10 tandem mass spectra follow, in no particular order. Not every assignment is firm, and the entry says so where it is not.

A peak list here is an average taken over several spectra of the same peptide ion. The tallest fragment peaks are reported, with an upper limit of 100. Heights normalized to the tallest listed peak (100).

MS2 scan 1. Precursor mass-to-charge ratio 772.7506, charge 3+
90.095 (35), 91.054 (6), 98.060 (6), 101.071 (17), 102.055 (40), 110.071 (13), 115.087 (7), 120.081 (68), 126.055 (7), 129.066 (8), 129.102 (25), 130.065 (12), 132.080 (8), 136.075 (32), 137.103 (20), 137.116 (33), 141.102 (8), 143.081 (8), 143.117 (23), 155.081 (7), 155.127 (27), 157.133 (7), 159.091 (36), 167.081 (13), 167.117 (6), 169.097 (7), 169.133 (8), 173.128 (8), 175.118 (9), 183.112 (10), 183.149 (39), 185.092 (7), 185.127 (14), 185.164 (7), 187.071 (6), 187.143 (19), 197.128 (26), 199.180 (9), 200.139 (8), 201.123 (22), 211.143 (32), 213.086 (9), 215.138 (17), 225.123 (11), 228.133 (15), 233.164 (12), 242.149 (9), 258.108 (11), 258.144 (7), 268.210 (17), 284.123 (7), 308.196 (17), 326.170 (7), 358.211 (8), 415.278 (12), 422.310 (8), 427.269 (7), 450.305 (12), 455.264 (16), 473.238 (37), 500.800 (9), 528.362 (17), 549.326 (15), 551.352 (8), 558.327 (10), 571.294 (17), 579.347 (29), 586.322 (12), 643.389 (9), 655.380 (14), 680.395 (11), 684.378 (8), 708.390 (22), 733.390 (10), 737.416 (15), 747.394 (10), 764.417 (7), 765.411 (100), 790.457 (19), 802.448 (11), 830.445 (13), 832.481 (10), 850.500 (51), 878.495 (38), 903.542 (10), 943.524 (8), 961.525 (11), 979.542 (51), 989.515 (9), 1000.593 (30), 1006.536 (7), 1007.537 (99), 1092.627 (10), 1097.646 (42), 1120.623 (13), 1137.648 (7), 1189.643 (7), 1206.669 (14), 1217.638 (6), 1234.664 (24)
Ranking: {"R[Deamidated]LGIEEGIELN[Deamidated]PPLFDLFLK[Deamidated]": "60%", "anything else": "40%"}
Annotated peaks:
- immonium E, 102.06
- immonium F, 120.08
- y6-H2O, 765.41
- y7-H2O, 878.50

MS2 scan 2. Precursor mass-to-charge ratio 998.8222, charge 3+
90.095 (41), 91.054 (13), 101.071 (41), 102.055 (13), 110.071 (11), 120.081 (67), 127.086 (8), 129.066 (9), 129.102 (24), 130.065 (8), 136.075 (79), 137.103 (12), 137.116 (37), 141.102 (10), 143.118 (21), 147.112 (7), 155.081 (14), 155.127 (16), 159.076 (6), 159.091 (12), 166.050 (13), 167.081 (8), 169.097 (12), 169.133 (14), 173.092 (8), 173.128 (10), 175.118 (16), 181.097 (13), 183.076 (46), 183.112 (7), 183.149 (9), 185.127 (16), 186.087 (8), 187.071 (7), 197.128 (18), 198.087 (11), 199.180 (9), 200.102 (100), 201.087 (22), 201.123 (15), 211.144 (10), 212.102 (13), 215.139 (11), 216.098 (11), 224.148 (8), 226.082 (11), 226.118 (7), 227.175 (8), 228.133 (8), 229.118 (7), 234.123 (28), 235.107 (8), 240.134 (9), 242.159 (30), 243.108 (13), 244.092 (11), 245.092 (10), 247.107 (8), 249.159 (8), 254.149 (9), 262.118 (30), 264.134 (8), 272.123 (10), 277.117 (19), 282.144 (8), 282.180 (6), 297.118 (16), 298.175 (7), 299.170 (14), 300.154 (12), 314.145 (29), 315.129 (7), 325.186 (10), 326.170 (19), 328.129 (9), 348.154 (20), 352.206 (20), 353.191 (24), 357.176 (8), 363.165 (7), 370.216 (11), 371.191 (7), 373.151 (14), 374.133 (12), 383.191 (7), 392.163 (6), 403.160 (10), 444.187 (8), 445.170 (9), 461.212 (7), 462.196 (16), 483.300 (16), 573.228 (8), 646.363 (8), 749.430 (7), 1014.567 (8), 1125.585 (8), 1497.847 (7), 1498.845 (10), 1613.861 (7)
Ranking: {"AQN[Deamidated]FEAVAQYQFDF[Deamidated]GLRPSLAYLQSK[Deamidated]": "25%", "AQNFEAVAQYQ[Deamidated]FDF[Deamidated]GLRPSLAYLQSK[Deamidated]": "10%", "AQNFEAVAQ[Deamidated]YQFDF[Deamidated]GLRPSLAYLQSK[Deamidated]": "10%", "AQNFEAVAQYQFDF[Deamidated]GLRPSLAYLQ[Deamidated]SK[Deamidated]": "10%", "anything else": "45%"}
The fragments leave the site open.
Annotated peaks (top candidate):
- immonium Q, 101.07
- immonium E, 102.06
- immonium F, 120.08
- immonium Y, 136.08
- y3-H2O++, 173.09
- b2-NH3, 183.08
- b2, 200.10
- internal EAV-H2O, 282.14
- b3-H2O, 297.12
- internal PSL, 298.18
- internal VAQ, 299.17
- internal EAV, 300.15
- b3, 315.13
- internal FEA, 348.15
- internal AQY, 363.17
- internal EAVA, 371.19
- b4-H2O, 444.19
- b4-NH3, 445.17
- b4, 462.20
- b5-H2O, 573.23

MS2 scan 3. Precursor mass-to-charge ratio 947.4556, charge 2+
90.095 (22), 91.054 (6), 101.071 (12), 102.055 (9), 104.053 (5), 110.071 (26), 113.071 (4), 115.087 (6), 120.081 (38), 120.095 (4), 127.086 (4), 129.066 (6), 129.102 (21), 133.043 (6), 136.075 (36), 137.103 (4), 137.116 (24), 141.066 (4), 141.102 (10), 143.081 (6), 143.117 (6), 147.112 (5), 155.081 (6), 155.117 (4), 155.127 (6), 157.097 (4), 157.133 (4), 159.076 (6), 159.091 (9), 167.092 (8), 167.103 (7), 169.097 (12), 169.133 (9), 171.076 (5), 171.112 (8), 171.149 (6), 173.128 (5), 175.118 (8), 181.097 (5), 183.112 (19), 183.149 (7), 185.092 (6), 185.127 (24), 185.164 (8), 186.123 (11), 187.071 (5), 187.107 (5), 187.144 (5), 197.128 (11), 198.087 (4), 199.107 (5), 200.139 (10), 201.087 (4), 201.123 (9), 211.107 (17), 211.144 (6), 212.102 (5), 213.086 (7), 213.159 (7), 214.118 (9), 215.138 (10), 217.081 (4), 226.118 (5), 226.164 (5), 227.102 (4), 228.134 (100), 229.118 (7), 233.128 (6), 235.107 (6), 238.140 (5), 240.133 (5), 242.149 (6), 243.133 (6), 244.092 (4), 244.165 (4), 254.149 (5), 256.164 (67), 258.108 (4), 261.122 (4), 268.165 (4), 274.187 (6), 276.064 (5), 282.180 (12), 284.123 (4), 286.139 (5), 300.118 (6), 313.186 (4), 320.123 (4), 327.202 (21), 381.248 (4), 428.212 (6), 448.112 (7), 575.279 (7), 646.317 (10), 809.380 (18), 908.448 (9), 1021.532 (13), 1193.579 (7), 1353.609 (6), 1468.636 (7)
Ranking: {"LNVVDC[Carbamidomethyl]GDLVYAFGDAR[Label:13C(6)15N(4)]": "99%"}
Elemental formula: C76[13C]6H126N18[15N]4O27S
Share of listed intensity explained: 51%
Protein: Agmatinase (speB, P60651)
Protein positions: 83-99
Order taken from the database: L1-N2, G7-D8, G14-D15
Annotated peaks:
- immonium F, 120.08
- immonium C(cam), 133.04
- immonium Y, 136.08
- internal DA-CO, 159.08
- y1, 185.13
- internal LV-CO, 185.16
- internal NV-CO, 186.12
- internal DA, 187.07
- a2, 200.14
- internal DL-CO, 201.12
- b2-NH3, 211.11
- internal LV, 213.16
- internal NV, 214.12
- b2, 228.13
- internal DL, 229.12
- internal YA, 235.11
- internal GDA, 244.09
- y2, 256.16
- internal DC[Carbamidomethyl], 276.06
- internal GDL, 286.14
- internal NVV, 313.19
- internal FGD, 320.12
- b3, 327.20
- y4, 428.21
- internal DC[Carbamidomethyl]GD, 448.11
- y5, 575.28
- y6, 646.32
- y7, 809.38
- y8, 908.45
- y9, 1021.53
- y11, 1193.58
- y12, 1353.61
- y13, 1468.64

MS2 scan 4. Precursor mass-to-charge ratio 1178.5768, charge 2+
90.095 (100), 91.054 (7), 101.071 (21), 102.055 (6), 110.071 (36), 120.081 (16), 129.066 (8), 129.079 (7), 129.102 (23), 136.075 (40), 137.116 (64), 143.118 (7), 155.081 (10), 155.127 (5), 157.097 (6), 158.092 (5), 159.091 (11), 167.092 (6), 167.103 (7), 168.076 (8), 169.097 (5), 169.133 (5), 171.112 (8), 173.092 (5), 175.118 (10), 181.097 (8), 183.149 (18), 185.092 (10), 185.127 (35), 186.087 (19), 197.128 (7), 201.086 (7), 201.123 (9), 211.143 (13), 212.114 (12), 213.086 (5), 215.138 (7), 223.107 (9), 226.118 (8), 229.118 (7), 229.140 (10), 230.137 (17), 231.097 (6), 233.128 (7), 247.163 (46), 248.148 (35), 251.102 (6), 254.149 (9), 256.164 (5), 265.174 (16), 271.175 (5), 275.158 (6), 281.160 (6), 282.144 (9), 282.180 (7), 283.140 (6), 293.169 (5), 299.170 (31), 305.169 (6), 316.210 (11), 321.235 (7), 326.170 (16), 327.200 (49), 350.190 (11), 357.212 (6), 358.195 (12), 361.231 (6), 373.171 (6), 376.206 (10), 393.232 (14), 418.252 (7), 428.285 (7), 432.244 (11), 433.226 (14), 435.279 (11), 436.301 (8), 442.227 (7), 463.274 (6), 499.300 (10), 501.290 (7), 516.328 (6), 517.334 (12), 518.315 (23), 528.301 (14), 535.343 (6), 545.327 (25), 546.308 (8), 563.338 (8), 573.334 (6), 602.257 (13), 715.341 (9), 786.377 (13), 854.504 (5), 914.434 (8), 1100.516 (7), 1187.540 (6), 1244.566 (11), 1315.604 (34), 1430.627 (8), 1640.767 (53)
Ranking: {"[Carbamidomethyl]-QKQGIPLDAGSWQAIC[Carbamidomethyl]D[Carbamidomethyl]AAR[Carbamidomethyl]": "30%", "[Carbamidomethyl]-QK[Carbamidomethyl]QGIPLDAGSWQAIC[Carbamidomethyl]DAAR[Carbamidomethyl]": "15%", "[Carbamidomethyl]-QKQGIPLD[Carbamidomethyl]AGSWQAIC[Carbamidomethyl]DAAR[Carbamidomethyl]": "10%", "anything else": "45%"}
The fragments leave the site open.
Annotated peaks (top candidate):
- immonium Q, 101.07
- a1, 158.09
- immonium W, 159.09
- b1, 186.09
- b3, 442.23
- y9-NH3, 1187.54

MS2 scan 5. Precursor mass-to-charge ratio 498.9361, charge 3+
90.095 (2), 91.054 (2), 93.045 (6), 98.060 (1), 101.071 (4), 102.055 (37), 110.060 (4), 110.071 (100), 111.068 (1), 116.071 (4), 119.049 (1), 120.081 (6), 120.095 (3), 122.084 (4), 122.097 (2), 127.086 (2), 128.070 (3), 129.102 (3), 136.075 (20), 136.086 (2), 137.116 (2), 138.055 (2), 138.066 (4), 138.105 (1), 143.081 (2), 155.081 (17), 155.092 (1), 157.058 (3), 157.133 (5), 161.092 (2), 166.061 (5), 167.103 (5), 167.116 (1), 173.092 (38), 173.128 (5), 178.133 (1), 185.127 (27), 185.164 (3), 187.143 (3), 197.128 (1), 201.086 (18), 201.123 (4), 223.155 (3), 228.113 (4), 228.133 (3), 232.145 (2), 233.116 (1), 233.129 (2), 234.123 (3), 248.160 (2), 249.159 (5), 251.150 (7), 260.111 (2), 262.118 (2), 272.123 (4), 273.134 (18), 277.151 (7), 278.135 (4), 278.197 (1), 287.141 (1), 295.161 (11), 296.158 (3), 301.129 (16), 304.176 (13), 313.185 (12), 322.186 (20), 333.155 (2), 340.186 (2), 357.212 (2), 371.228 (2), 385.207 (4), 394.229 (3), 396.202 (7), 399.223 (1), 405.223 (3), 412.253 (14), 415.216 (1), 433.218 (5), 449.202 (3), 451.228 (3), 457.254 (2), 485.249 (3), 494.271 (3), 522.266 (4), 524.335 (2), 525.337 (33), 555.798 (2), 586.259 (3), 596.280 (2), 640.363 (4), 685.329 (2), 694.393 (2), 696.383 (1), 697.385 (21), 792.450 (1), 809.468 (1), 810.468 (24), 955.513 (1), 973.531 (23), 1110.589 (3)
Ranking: {"AEAIHYIGDLVQR[Label:13C(6)15N(4)]": "99%"}
Elemental formula: C60[13C]6H105N15[15N]4O20
Share of listed intensity explained: 71%
Protein: DNA-directed RNA polymerase subunit alpha (rpoA, P0A7Z4)
Protein positions: 272-284
Order taken from the database: A1-E2
Annotated peaks:
- immonium Q, 101.07
- immonium E, 102.06
- immonium H, 110.07
- immonium Y, 136.08
- y1-H2O, 167.12
- a2, 173.09
- y1, 185.13
- b2, 201.09
- internal IH-CO, 223.16
- internal VQ, 228.13
- internal YI-CO, 249.16
- internal IH, 251.15
- b3, 272.12
- internal HY-CO, 273.13
- internal YI, 277.15
- y2-NH3, 296.16
- internal HY, 301.13
- y2, 313.19
- internal AIH, 322.19
- a4, 357.21
- b4, 385.21
- internal IGDL, 399.22
- y3, 412.25
- internal YIGD, 449.20
- internal EAIH, 451.23
- internal AIHY, 485.25
- a5, 494.27
- b5, 522.27
- y4, 525.34
- y9++, 555.80
- y5, 640.36
- b6, 685.33
- y6, 697.39
- y7-H2O, 792.45
- y7, 810.47
- y8-H2O, 955.51
- y8, 973.53
- y9, 1110.59

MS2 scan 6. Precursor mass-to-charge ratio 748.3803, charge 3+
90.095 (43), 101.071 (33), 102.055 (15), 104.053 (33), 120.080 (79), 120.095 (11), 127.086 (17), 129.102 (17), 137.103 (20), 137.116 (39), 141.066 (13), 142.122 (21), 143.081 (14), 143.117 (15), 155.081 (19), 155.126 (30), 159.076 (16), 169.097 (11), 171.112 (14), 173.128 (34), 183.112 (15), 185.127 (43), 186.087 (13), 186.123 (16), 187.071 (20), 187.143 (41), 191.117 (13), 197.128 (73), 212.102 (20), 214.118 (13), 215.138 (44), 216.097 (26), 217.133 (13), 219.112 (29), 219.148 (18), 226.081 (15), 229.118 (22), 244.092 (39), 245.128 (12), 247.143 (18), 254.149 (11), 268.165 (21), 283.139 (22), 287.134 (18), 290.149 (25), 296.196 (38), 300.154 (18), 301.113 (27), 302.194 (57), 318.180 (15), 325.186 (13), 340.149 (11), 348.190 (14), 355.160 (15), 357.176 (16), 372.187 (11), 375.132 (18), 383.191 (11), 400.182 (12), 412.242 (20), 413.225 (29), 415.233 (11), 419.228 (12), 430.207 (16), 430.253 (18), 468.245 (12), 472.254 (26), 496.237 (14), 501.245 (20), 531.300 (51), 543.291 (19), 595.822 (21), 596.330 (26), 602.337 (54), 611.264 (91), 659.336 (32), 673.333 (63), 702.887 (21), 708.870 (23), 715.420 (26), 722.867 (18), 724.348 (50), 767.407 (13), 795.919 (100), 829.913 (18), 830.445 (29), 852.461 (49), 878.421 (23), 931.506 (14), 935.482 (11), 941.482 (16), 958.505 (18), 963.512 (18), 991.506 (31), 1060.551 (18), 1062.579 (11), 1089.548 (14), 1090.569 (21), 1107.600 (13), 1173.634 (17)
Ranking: {"ITVFAAASLTN[Deamidated]AMQDIATQFK[Deamidated]": "30%", "ITVFAAASLTNAMQ[Deamidated]DIATQFK[Deamidated]": "15%", "ITVFAAASLTNAMQDIATQ[Deamidated]FK[Deamidated]": "10%", "anything else": "45%"}
The fragments leave the site open.
Annotated peaks (top candidate):
- immonium Q, 101.07
- immonium M, 104.05
- immonium F, 120.08
- a2, 187.14
- b2-H2O, 197.13
- b2, 215.14
- b3-H2O, 296.20
- a11, 1062.58
- b11, 1090.57

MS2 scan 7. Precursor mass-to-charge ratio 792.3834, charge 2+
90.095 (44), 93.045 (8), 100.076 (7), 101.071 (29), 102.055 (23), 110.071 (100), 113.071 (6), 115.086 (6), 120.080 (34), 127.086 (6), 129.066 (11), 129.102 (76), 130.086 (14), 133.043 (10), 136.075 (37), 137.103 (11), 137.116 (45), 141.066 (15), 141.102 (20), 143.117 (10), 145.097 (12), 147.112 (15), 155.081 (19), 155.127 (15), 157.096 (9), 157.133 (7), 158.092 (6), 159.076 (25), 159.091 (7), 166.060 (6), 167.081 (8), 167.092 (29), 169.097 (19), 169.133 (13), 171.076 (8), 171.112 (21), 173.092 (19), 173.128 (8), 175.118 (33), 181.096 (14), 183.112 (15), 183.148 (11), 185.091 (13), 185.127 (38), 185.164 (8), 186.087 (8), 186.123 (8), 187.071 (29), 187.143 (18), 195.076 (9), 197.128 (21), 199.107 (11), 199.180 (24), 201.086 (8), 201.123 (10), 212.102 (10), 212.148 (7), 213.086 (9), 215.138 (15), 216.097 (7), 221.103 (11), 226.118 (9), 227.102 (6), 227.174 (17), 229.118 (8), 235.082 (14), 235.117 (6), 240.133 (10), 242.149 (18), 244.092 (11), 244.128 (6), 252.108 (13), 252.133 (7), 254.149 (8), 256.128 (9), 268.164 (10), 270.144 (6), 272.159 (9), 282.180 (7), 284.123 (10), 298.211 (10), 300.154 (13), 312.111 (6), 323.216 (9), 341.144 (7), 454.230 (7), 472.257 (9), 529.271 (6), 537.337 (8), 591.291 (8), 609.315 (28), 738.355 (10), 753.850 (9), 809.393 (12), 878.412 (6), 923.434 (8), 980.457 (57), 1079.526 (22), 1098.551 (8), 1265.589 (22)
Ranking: {"ATLGEVGNAEHM[Carbamyl]LR[Carbamyl]": "60%", "anything else": "40%"}
Annotated peaks:
- immonium E, 102.06
- immonium H, 110.07
- a2, 145.10
- b2-H2O, 155.08
- b2, 173.09
- b3-H2O, 268.16
- b5-H2O, 454.23
- b5, 472.26
- b11, 1079.53

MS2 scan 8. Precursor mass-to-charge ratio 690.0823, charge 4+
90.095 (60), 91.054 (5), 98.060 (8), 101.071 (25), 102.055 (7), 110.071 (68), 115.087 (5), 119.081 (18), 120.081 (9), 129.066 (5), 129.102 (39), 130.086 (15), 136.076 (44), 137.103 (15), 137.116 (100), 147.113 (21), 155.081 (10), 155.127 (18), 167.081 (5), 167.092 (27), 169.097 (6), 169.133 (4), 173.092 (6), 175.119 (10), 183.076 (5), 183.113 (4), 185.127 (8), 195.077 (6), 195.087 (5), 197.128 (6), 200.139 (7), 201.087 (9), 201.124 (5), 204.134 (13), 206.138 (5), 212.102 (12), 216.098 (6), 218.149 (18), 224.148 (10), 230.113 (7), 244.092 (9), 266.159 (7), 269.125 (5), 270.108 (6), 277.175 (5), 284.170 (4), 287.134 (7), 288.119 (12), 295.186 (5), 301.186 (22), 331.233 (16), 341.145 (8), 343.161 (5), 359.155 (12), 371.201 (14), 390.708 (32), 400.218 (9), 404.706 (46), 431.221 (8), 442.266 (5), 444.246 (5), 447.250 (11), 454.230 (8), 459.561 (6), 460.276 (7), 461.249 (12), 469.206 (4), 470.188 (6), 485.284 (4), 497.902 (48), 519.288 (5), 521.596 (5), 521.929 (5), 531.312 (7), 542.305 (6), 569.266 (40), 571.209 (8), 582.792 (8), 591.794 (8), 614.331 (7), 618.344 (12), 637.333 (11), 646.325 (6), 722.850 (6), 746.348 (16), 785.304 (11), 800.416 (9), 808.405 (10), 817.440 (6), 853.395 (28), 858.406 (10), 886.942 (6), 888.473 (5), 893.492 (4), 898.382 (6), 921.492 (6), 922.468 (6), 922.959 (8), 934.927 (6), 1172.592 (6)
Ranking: {"RK[Carboxymethyl]AEEHISSSHGDVDYAQASAELAK": "90%"}
Elemental formula: C115H181N35O44
Share of listed intensity explained: 31%
Protein: ATP synthase epsilon chain (atpC, P0A6E6)
Protein positions: 100-124
Order taken from the database: R1-I7, S8-Y16, Q18-A19
Annotated peaks:
- immonium Q, 101.07
- immonium E, 102.06
- immonium H, 110.07
- y1-H2O, 129.10
- y1-NH3, 130.09
- immonium Y, 136.08
- y1, 147.11
- y2-H2O, 200.14
- y2-NH3, 201.12
- internal ASA-H2O, 212.10
- y2, 218.15
- internal ASA, 230.11
- y5++, 266.16
- internal QAS-H2O, 269.13
- internal SAE-H2O, 270.11
- internal QAS, 287.13
- internal SAE, 288.12
- y3, 331.23
- internal ASAE, 359.16
- y8-H2O++, 400.22
- y4-H2O, 442.27
- y4, 460.28
- y5, 531.31
- y6, 618.34
- y8-NH3, 800.42
- y8, 817.44
- y9, 888.47
- b7, 922.47

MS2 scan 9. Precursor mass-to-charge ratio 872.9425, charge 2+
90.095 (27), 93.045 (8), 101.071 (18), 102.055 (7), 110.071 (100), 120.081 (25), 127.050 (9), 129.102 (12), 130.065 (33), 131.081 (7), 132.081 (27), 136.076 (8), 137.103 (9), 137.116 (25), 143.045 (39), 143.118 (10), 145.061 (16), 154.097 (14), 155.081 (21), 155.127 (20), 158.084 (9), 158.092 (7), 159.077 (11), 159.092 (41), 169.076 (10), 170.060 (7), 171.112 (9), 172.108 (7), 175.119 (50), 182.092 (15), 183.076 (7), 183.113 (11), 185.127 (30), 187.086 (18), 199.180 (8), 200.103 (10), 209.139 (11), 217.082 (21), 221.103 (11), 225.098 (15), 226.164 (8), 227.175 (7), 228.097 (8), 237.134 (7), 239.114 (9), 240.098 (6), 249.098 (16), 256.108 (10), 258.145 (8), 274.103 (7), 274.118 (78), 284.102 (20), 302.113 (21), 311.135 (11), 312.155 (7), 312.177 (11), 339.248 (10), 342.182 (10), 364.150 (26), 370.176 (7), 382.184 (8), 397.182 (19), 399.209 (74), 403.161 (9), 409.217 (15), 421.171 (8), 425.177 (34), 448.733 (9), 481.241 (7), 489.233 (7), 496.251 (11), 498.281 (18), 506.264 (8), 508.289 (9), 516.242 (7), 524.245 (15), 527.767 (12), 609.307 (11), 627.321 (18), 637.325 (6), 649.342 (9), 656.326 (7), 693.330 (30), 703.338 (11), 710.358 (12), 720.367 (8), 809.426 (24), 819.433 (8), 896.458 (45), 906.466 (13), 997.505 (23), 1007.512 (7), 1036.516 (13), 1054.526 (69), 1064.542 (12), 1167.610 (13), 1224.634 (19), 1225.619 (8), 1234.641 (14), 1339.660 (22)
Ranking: {"SAEHVLTMLNEHEVK[Label:13C(6)15N(2)]": "90%"}
Elemental formula: C68[13C]6H121N19[15N]2O25S
Share of listed intensity explained: 16%
Protein: Glutamine synthetase (glnA, P0A9C5)
Protein positions: 2-16
Order taken from the database: S1-A2, E3-H4, M8-N10, E11-V14
Annotated peaks:
- immonium E, 102.06
- immonium H, 110.07
- a2, 131.08
- y1-H2O, 137.12
- y1, 155.13
- b2, 159.08
- a4, 397.18
- b4, 425.18
- a5, 496.25
- b5, 524.25
- b6, 637.33
- y5, 649.34
- b7-H2O, 720.37
- y8, 1007.51

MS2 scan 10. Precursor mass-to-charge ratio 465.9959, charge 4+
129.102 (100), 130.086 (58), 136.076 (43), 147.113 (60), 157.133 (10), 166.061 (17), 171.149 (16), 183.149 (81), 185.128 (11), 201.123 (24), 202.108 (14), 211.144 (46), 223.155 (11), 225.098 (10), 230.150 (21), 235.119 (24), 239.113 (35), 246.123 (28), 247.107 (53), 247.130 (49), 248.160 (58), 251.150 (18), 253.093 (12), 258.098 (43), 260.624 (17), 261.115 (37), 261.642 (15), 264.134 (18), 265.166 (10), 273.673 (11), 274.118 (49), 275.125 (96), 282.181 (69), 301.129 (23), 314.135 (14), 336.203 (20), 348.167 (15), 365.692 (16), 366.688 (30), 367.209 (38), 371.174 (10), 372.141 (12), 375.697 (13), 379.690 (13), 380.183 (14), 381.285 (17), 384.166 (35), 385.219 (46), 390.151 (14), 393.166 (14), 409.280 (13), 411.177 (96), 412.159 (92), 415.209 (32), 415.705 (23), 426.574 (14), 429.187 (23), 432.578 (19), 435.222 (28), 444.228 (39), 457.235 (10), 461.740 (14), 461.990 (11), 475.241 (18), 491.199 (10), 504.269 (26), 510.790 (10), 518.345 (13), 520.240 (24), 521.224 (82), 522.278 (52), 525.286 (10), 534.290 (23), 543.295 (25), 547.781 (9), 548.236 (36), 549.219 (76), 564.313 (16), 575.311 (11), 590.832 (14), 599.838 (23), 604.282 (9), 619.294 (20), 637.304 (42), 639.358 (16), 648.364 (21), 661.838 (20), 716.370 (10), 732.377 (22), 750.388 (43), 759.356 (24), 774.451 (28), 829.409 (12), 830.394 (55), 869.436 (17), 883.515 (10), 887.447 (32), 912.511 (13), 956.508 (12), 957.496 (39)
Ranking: {"QYHHPLAI[Methyl]HLDHHTK": "99%"}
Elemental formula: C85H125N27O21
Share of listed intensity explained: 75%
Protein: D-tagatose-1,6-bisphosphate aldolase subunit GatY (gatY, P0C8J6)
Protein positions: 72-86
Order taken from the database: Q1-H3, A7-I8
Annotated peaks:
- y1-H2O, 129.10
- y1-NH3, 130.09
- immonium Y, 136.08
- y1, 147.11
- internal LA-CO, 157.13
- internal PL-CO, 183.15
- internal LA, 185.13
- internal PL, 211.14
- internal HL-CO, 223.16
- internal DH-CO, 225.10
- y2-H2O, 230.15
- internal HP, 235.12
- internal HT, 239.11
- internal HH-CO, 247.13
- y2, 248.16
- internal HL, 251.15
- internal DH, 253.09
- y4++, 261.64
- a2, 264.13
- internal I[Methyl]H, 265.17
- b2-H2O, 274.12
- internal HH, 275.13
- internal PLA, 282.18
- internal YH, 301.13
- internal AI[Methyl]H, 336.20
- y3-H2O, 367.21
- y6++, 375.70
- b6-H2O++, 379.69
- b6-NH3++, 380.18
- y3, 385.22
- internal DHH, 390.15
- internal PLAI[Methyl], 409.28
- b3-H2O, 411.18
- b3-NH3, 412.16
- b7-H2O++, 415.21
- b7-H2O++ iso1, 415.71
- b3, 429.19
- y11+++, 432.58
- y7-H2O++, 435.22
- y7++, 444.23
- precursor-NH3++++, 461.74
- precursor-NH3++++ iso1, 461.99
- internal DHHT, 491.20
- y4-H2O, 504.27
- y4, 522.28
- y9-H2O++, 534.29
- y9++, 543.30
- b9-NH3++, 547.78
- b4-H2O, 548.24
- b4-NH3, 549.22
- y10-H2O++, 590.83
- y10++, 599.84
- y5-H2O, 619.29
- y5, 637.30
- y11-H2O++, 639.36
- y11++, 648.36
- b11-NH3++, 661.84
- y6-H2O, 732.38
- y6, 750.39
- b6-NH3, 759.36
- b7-H2O, 829.41
- b7-NH3, 830.39
- y7-H2O, 869.44
- y7, 887.45
- b8-H2O, 956.51
- b8-NH3, 957.50

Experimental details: Taxonomy: Escherichia coli. Note that fragmentation was by HCD.